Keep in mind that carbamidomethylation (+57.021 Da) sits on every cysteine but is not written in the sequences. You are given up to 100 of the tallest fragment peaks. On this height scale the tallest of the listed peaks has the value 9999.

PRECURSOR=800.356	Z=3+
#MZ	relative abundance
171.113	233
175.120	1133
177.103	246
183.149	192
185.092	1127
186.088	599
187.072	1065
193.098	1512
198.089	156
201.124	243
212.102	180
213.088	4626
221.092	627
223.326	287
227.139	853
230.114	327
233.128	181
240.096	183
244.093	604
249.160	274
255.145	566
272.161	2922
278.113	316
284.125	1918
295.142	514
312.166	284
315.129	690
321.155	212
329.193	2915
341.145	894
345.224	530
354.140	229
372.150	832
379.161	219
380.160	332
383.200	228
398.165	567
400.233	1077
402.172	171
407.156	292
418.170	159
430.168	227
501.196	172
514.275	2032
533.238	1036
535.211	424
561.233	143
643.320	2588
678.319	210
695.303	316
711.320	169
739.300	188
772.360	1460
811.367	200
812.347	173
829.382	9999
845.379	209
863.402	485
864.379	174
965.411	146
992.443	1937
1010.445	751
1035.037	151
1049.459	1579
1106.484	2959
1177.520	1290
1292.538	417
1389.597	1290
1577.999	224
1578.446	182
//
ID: SALYGGEQGFPDAGGYGEENAGPR - 99%
Mods: none
Explained intensity: 86%
Backbone bonds with an ion: 16 of 23
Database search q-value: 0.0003
Source protein: Uncharacterized protein (SMACR_01233, A0A8S8ZNB2)
Species: Sordaria macrospora
Neutral mass: 2398.046 Da
Fragment matches:
175.12	y1
185.09	internal PD-CO
186.09	internal QG
187.07	internal GE
193.10	internal YG-CO
213.09	internal PD
221.09	internal YG
244.09	internal EN
255.15	y2-NH3
272.16	b3
278.11	internal YGG
284.13	internal PDA
312.17	y3-NH3
315.13	internal GEQ
329.19	y3
341.15	internal PDAG
372.15	internal GGEQ
383.20	y4-NH3
398.17	internal PDAGG
400.23	y4
407.16	internal YGGE
514.28	y5
561.23	internal PDAGGY
643.32	y6
678.32	b7
695.30	y14 2+
772.36	y7
811.37	y8-H2O
812.35	y8-NH3
829.38	y8
845.38	b9-H2O
863.40	b9
992.44	y9
1010.45	b10
1049.46	y10
1106.48	y11
1177.52	y12
1292.54	y13
1389.60	y14

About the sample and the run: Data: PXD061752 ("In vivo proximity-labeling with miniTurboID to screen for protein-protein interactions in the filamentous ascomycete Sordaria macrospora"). The sample comes from Sordaria macrospora. Sample conditions: material: mycelium, biotin affinity-enriched proteins; medium: Biomalt maize medium. Proteins were cut into peptides with trypsin. Spectrometer: Q Exactive HF. Fragment m/z values are singly charged equivalents where a charge could be assigned, and as recorded otherwise.